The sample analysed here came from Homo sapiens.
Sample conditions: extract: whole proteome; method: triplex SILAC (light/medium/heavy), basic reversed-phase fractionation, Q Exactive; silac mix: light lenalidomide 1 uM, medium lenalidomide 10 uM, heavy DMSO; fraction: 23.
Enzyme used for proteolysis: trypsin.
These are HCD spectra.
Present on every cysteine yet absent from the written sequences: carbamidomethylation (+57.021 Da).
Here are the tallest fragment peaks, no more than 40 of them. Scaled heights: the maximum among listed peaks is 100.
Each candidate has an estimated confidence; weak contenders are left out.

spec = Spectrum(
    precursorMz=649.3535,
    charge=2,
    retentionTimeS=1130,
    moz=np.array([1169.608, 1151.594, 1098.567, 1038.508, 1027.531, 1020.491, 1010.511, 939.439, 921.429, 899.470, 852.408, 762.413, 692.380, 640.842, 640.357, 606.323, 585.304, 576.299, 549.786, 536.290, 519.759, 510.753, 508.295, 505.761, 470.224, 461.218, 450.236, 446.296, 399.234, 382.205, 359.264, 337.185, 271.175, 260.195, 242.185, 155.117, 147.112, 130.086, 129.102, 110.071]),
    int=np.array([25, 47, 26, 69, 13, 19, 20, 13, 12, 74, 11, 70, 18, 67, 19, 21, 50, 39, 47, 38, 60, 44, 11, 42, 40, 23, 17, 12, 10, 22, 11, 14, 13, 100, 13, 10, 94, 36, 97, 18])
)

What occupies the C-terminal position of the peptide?
K, that is, lysine.

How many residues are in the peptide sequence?
The peptide is 12 residues long.

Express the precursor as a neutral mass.
From (m/z − 1.00728) × 2 we get 1296.692 Da.

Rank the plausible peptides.
KAAQHGVCSVLK
Certainty: very high, 99%
Lower-ranked matches: none in contention

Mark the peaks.
110.071: immonium H, 129.102: y1-H2O+, 130.086: y1-NH3+, 147.112: y1+, 242.185: y2-H2O+, 260.195: y2+, 271.175: b3+, 359.264: y3+, 382.205: b4-NH3+, 399.234: b4+, 446.296: y4+, 450.236: y8++, 461.218: b9-H2O++, 470.224: b9++, 508.295: a5+, 510.753: b10-H2O++, 519.759: b10++, 536.290: b5+, 549.786: y10++, 576.299: b11++, 585.304: y11++, 606.323: y5+, 640.842: prec-NH3++, 692.380: b7+, 762.413: y7+, 852.408: b8+, 899.470: y8+, 921.429: b9-H2O+, 939.439: b9+, 1010.511: y9-NH3+, 1020.491: b10-H2O+, 1027.531: y9+, 1038.508: b10+, 1098.567: y10+, 1151.594: b11+, 1169.608: y11+

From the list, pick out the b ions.
b3, b4, b5, b7, b8, b9, b10 and b11.

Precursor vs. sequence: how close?
The m/z calculates to 649.3559, so the error is -3.7 ppm.